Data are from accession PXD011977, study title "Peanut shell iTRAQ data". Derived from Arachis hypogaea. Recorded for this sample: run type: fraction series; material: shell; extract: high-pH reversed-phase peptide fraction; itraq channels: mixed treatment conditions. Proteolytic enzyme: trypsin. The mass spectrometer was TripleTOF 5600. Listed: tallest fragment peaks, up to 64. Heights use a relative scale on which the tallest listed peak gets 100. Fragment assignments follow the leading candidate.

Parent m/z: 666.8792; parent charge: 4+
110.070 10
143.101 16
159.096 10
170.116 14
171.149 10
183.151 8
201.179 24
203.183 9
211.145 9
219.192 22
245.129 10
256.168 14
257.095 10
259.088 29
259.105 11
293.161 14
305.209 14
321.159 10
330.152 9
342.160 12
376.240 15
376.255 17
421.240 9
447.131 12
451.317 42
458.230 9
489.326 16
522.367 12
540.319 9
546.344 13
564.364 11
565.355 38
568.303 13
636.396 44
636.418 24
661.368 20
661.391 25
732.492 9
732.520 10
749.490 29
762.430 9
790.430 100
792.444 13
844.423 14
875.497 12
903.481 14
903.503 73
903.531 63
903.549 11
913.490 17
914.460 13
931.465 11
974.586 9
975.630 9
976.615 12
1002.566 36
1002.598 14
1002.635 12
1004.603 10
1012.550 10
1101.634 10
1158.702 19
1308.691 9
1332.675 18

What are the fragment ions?
451.317 (y1 +K[+304.2054]); 565.355 (y2 +N); 636.396 (y3 +A); 749.490 (y4 +I); 1308.691 (y9); 376.255 (b1 +[+304.2054]-A); 489.326 (b2 +L); 661.391 (b4 +GD); 790.430 (b5 +E); 903.503 (b6 +L); 1002.566 (b7 +V); 1101.634 (b8 +V); 974.586 (y6-17); 762.430 (a5); 447.131 (int(SDDE)); 305.209 (whole tag)

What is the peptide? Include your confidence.
* [+304.2054]-ALGDELVVGVVSDDEIIANK[+304.2054]: 0.99

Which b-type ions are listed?
b1, b2, b4, b5, b6, b7 and b8.

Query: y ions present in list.
y1, y2, y3, y4 and y9.